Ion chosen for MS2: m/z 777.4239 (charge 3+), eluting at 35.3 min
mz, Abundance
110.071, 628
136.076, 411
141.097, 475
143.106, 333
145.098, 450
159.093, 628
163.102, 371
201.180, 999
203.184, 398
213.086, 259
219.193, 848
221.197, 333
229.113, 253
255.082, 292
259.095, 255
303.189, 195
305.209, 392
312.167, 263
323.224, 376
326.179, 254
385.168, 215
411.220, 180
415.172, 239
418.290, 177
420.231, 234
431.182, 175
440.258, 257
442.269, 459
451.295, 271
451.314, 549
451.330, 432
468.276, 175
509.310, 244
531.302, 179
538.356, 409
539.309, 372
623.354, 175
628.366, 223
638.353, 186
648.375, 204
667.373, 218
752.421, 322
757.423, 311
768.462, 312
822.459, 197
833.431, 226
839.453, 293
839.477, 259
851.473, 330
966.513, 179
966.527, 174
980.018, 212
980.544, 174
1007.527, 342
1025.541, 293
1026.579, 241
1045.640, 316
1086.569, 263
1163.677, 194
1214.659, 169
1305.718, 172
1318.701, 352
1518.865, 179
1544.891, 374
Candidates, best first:
1. (itraq8)-YAVNSVSFIPADTPLK(itraq8) (90%)
Modified residues: an iTRAQ 8-plex tag on the N-terminus and an iTRAQ 8-plex tag on K16
Elemental formula: C94[13C]14H172N24[15N]2O30
Calculated mass: 2329.3143 Da
Error: -27.6 ppm
Bond coverage: 7 of 15
Fragment annotation: imm(Y) 136.076, tag ion 305.209, y1 451.314, b1 468.276, b2 539.309, b4 752.421, b5 839.453, b7-18 1007.527, b7 1025.541, y7 1045.640

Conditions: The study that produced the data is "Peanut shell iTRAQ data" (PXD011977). The specimen is from Arachis hypogaea. Conditions of this sample: run type: fraction series; material: shell; extract: high-pH reversed-phase peptide fraction; itraq channels: mixed treatment conditions. Proteins were subjected to digestion with trypsin. Instrument used: TripleTOF 5600.